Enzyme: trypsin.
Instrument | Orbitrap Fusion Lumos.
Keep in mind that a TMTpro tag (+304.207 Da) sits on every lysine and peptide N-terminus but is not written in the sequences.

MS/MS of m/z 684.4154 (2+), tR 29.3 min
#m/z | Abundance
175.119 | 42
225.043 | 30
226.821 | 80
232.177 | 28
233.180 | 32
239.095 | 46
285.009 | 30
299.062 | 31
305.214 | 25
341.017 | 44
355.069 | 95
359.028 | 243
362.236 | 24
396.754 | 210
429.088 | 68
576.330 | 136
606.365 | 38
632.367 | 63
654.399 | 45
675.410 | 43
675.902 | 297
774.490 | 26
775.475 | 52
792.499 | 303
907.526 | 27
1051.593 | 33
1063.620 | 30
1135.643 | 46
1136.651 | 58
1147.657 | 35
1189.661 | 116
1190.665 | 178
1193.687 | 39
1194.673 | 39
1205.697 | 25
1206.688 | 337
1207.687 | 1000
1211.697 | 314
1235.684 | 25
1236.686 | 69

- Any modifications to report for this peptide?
  No, nothing to report.

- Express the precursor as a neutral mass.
  Evaluating 2 × (m/z − 1.00728) gives 1366.816 Da.

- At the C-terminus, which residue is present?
  It is arginine (R).

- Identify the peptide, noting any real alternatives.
  GVDQGKR
Conf.: very high
Other candidates: none close

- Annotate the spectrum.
  175.12  y1
305.21  cleaved tag
362.24  b1
396.75  y4^2
576.33  b3
675.41  precursor-18^2
675.90  precursor-17^2
774.49  y4-18
775.48  y4-17
792.50  y4
907.53  y5

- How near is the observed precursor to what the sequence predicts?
  Calculation gives m/z 684.4162, hence an error of -1.1 ppm.

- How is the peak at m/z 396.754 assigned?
  The signal at m/z 396.754 is annotated y4^2: the last 4 residues (QGKR), charge 2+.